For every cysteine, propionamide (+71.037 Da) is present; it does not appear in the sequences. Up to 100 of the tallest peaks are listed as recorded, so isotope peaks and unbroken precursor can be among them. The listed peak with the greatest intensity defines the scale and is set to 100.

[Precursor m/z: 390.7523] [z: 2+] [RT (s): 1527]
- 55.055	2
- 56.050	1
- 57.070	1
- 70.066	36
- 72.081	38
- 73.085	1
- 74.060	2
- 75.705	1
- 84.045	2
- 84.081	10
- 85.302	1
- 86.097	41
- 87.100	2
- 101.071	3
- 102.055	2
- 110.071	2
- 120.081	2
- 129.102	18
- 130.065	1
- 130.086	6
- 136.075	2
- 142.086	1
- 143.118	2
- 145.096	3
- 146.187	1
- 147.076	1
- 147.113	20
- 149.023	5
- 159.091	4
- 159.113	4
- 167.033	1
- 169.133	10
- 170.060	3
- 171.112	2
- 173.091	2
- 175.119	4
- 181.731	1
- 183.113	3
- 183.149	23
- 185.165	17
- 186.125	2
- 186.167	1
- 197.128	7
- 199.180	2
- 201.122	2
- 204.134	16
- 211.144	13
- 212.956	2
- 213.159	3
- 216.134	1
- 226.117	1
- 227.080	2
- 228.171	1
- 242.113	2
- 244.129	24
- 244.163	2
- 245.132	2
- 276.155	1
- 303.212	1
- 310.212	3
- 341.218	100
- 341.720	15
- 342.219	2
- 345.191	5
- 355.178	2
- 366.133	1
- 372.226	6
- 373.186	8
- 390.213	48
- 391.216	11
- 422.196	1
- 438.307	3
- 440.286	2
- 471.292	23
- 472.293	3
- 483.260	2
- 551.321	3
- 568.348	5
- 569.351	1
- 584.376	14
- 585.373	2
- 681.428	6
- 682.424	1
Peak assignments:
147.113,y1 +K
244.163,y2 +P
568.348,y5 +QVP
681.428,y6 +I
213.159,b2 +VI
341.218,b3 +Q
440.286,b4 +V
129.102,y1-H2O
130.086,y1-NH3
551.321,y5-NH3
185.165,a2
169.133,VP-CO internal
197.128,VP internal
70.066,imm P
72.081,imm V
84.045,imm Q-NH3
84.081,imm K-NH3
86.097,imm L/I
101.071,imm Q
73.085,imm V isotope
87.100,imm L/I isotope
186.167,a2 isotope
342.219,b3 isotope
569.351,y5 isotope
Proposed sequence: VIQVPPK
Reliability: very high, 98%
Elemental formula: C37H65N9O9 | Explained intensity: 53% | Protein's organism: Bos taurus | Measured neutral mass: 779.490 Da

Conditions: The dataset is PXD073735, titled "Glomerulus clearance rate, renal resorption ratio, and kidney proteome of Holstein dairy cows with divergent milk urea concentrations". Sample source (organism): Bos taurus. The protease here was trypsin. Which instrument? Q Exactive HF.